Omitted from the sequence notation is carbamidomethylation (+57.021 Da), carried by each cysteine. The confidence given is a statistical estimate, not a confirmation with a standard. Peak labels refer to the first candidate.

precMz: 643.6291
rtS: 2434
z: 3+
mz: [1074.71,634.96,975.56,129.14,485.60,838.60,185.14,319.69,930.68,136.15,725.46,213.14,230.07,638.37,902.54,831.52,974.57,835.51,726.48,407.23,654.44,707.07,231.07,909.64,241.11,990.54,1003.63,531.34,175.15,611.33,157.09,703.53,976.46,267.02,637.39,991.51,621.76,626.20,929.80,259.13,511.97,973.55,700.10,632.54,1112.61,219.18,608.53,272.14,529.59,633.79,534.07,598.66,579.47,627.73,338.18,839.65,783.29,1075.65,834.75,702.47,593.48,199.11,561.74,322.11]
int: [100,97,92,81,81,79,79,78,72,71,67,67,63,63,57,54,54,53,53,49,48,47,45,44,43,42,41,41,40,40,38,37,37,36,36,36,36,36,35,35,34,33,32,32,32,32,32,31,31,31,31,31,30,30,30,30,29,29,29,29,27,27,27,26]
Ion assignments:
129.14,y1-H2O
259.13,b2
654.44,y6
707.07,y14 2+
725.46,y7
835.51,b16 2+
838.60,y8
839.65,y8 M+1
909.64,y9
Proposed peptides:
#1 EEEETGEDTALAEAHGLK - strong, 90%
Mods: none
Share of listed intensity explained: 17%
Protein match: Transmembrane protein (TGME49_246580, A0A125YJ87)
Protein positions: 311-328
Species: Toxoplasma gondii

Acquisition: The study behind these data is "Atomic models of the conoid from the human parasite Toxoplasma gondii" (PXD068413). This one is from Toxoplasma gondii. The sample was digested using trypsin. The spectra were recorded on Orbitrap Eclipse. Fragment m/z values are accurate only to about 0.5.